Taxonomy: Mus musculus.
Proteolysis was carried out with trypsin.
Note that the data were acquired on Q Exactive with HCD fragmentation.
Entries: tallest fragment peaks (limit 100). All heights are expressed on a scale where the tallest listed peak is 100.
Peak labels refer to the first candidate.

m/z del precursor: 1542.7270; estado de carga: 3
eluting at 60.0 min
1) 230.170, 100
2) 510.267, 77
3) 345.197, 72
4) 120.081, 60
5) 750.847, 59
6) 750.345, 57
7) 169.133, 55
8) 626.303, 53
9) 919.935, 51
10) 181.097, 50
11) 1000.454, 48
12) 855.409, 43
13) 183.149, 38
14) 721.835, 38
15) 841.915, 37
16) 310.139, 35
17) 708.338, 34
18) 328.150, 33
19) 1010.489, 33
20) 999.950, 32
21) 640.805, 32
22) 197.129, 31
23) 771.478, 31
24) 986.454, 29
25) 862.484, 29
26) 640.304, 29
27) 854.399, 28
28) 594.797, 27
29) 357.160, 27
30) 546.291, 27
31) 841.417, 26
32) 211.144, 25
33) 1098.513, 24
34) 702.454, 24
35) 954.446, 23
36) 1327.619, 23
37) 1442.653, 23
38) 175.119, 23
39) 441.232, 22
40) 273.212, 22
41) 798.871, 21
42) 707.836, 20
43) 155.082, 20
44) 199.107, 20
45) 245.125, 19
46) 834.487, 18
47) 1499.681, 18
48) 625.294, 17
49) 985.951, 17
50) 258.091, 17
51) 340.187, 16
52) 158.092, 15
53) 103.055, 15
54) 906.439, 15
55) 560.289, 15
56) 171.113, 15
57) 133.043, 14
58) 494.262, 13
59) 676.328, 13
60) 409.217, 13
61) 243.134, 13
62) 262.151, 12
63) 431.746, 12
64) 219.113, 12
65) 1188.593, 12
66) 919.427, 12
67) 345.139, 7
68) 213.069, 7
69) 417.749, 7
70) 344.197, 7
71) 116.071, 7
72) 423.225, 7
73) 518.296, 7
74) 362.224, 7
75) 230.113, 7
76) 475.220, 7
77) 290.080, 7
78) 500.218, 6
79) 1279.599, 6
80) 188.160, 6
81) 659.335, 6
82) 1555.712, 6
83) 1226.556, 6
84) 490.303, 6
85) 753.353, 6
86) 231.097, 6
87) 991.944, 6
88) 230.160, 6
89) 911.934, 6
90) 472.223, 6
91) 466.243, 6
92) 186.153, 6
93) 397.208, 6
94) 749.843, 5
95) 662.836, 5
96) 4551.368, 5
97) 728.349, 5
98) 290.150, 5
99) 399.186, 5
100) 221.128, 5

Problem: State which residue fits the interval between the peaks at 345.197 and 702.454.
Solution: The gap comes to 357.257. The residue that fits is lysine (K) with a TMT 6/10/11-plex tag, residue mass 357.258.

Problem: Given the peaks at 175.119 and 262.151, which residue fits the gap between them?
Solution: Observed difference: 87.032. Matching residue: serine (S). Residue mass: 87.032.

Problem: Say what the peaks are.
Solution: cleaved tag = 230.170 | y4 = 510.267 | b1 = 345.197 | imm F = 120.081 | b8 2+ iso1 = 750.847 | b8 2+ = 750.345 | b11 2+ = 919.935 | b12 2+ iso1 = 1000.454 | b10 2+ = 855.409 | b7 2+ = 721.835 | int PTE-H2O = 310.139 | int PTE = 328.150 | y9 = 1010.489 | b12 2+ = 999.950 | b6 2+ iso1 = 640.805 | b3 = 862.484 | b6 2+ = 640.304 | y7 = 854.399 | int C[Carbamidomethyl]PV = 357.160 | b2 = 702.454 | y12 = 1327.619 | b7 = 1442.653 | y1 = 175.119 | int PTEL = 441.232 | b9 2+ = 798.871 | y2-NH3 = 245.125 | a3 = 834.487 | b8 = 1499.681 | y5 = 625.294 | int PLE = 340.187 | y1-NH3 = 158.092 | b5 2+ = 560.289 | imm C(cam) = 133.043 | y3 = 409.217 | y2 = 262.151 | b3 2+ = 431.746 | int TQD = 345.139 | int PVF = 344.197 | int FPTE = 475.220 | int PLEC[Carbamidomethyl] = 500.218 | b6 = 1279.599 | int PTELAF = 659.335 | y14 = 1555.712 | y11 = 1226.556 | y6 = 753.353 | int GPLE = 397.208 | int AFA = 290.150

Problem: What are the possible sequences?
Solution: [TMT6plex]-DK[TMT6plex]C[Carbamidomethyl]PC[Carbamidomethyl]C[Carbamidomethyl]YGPLEC[Carbamidomethyl]PVFPTELAFALDTSEGVTQDTFSR (confidence 0.98)

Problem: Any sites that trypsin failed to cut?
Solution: 1 in total, after K2.